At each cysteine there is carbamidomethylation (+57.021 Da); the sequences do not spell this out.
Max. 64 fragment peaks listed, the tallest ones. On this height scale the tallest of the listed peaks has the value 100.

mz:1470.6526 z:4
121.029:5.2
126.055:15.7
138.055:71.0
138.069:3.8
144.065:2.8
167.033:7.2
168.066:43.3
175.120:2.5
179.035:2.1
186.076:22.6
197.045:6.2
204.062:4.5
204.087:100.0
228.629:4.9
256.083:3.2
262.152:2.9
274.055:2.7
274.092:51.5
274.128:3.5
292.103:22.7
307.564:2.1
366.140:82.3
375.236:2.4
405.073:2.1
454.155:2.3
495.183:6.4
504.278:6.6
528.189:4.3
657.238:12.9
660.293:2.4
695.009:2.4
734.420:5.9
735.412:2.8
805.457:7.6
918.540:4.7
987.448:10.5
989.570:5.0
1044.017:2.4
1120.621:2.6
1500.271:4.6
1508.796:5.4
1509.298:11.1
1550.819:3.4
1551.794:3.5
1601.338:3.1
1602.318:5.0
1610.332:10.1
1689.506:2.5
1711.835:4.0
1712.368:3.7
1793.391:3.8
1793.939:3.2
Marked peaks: 175.120 is y1 +R, 262.152 is y2 +S, 375.236 is y3 +I, 504.278 is y4 +E, 1120.621 is y9, 734.420 is b7, 805.457 is b8 +A, 918.540 is b9 +L, 989.570 is b10 +A, 1551.794 is b15, 138.055 is oxonium HexNAc fragment, 144.065 is oxonium HexNAc fragment, 168.066 is oxonium HexNAc-2H2O, 186.076 is oxonium HexNAc-H2O, 204.087 is oxonium HexNAc, 274.092 is oxonium NeuAc-H2O, 292.103 is oxonium NeuAc, 366.140 is oxonium HexHexNAc, 528.189 is oxonium Hex2HexNAc, 657.238 is oxonium HexHexNAcNeuAc, 1508.796 is Y0 2+, 1610.332 is Y1 2+, 1509.298 is Y0 2+ M+1
Possible peptides:
1) VVHAVEVALATFNAESN[Glycan:HexNAc5Hex6NeuAc3]GSYLQLVEISR picked at isotope +2 (prob. 0.90)
PTMs: an N-glycan of composition HexNAc5Hex6NeuAc3 on N17
Molecular formula: C243H390N44O122
Share of listed intensity explained: 79%
Protein: Alpha-2-HS-glycoprotein (AHSG, P12763)
Position in protein: 160-187
Species: Bos taurus
Observed mass: 5878.581 Da (M+2 peak)

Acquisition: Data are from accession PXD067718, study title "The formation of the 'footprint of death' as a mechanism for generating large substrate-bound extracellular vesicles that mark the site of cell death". This sample is of Homo sapiens origin. Recorded for this sample: strain: A431; treatment: BH3-mimetic cocktail (ABT-737 plus S63845); dose: 2.5 µM ABT-737, 0.5 µM S63845. The enzyme used for digestion was trypsin. Spectra from Orbitrap Eclipse, fragmentation method HCD.